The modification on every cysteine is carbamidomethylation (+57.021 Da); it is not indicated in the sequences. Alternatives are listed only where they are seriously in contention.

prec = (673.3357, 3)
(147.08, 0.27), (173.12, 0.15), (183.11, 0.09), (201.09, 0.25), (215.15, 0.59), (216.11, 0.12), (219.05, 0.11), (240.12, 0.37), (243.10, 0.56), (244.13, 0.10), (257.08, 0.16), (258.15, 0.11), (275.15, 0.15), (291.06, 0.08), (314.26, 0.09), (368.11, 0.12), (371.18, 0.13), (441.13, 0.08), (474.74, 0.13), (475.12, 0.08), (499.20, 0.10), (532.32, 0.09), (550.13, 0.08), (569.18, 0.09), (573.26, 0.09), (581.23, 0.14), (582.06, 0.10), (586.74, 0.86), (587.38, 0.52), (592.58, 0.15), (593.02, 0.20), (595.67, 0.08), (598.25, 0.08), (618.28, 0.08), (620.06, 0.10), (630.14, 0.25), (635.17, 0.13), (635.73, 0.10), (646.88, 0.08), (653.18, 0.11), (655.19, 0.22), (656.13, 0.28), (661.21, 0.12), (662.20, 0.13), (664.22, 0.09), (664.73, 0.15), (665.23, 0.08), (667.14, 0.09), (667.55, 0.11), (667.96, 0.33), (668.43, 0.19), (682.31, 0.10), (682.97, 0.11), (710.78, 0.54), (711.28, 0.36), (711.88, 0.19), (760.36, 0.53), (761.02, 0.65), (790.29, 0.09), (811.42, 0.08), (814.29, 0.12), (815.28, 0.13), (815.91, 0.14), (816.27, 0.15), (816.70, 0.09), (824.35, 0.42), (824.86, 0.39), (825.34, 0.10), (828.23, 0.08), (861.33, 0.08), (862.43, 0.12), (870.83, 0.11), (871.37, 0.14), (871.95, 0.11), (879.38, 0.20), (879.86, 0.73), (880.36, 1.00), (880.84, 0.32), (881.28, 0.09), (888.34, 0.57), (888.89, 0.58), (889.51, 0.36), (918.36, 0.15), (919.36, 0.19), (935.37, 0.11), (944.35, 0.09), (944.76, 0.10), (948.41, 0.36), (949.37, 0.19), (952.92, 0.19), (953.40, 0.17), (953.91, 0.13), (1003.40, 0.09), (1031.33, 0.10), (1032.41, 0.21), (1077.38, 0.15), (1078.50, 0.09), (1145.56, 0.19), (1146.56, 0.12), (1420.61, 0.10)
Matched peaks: 147.08 -> y1 | 275.15 -> y2 | 532.32 -> y4 | 661.21 -> y5 | 861.33 -> y7 | 948.41 -> y8 | 474.74 -> y8^2 | 1077.38 -> y9 | 595.67 -> y10^2 | 653.18 -> y11^2 | 1420.61 -> y12 | 710.78 -> y12^2 | 760.36 -> y13^2 | 824.35 -> y14^2 | 550.13 -> y14^3 | 888.89 -> y15^2 | 952.92 -> y16^2 | 243.10 -> b2 | 371.18 -> b3 | 499.20 -> b4 | 598.25 -> b5 | 828.23 -> b7 | 581.23 -> b5-17 | 811.42 -> b7-17 | 215.15 -> a2 | 667.55 -> parent-18^3 | 949.37 -> y8+i | 1078.50 -> y9+i
Proposed sequence: LEQQVDDLESSLEQEKK
Probability correct: 99%
Error: +0.1 ppm
Explained intensity: 30%
Bond coverage: 14 of 16
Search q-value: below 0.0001
Organism: Mus musculus
Residues whose order the peaks leave open: S11-L12, Q14-E15

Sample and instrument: Derived from Mus musculus. The protease here was trypsin. Spectra were acquired by HCD fragmentation; the instrument was Orbitrap Fusion Lumos. Fragments were measured at unit resolution, so match them within 0.5 m/z.